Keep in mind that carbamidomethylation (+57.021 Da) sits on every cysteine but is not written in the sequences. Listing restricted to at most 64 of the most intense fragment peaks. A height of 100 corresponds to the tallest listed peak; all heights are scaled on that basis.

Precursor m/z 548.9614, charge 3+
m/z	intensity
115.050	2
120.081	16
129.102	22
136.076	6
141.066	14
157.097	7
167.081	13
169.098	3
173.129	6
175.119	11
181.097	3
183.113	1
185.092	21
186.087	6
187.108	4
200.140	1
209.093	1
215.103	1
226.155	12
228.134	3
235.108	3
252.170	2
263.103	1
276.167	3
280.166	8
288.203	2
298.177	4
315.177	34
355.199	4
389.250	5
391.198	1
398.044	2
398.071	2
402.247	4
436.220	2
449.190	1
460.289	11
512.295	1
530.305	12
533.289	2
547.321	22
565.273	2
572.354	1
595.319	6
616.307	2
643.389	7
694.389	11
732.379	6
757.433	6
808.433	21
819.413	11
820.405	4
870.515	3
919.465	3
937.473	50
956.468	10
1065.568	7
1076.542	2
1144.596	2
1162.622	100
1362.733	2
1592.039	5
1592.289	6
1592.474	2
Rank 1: NAPSIPKENFSALTR (prob. 0.99)
Mods: none
Chemical formula: C72H117N21O23
Theoretical neutral mass: 1643.8631 Da
Precursor error: -0.5 ppm
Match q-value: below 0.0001
Protein match: Malate dehydrogenase (G4V7Z7)
Species: Schistosoma mansoni
Precursor neutral mass: 1643.862 Da
Fragment assignments:
ion	m/z
y1	175.119
y2	276.167
y3	389.250
y4	460.289
y5	547.321
y6	694.389
y7	808.433
y8	937.473
y9	1065.568
y9(2+)	533.289
y10	1162.622
y12	1362.733
b2	186.087
y8-H2O	919.465
int PS-CO	157.097
int PS-H2O	167.081
int AP	169.098
int PS	185.092
int PK	226.155
int FS	235.108
int PSI-H2O	280.166
int PSI	298.177
int PKE	355.199
int PKENF	616.307
imm F	120.081
Further peaks fit a co-eluting peptide: EPLNIQLNR, 2+, precursor 548.81. Ions: y3 402.247, y4 530.305, y5 643.389, y6 757.433, y7 870.515

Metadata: The sample comes from Schistosoma mansoni. Experimental condition: material: esophageal fragment; time: adult, 45 days after mouse infection. Protease: trypsin.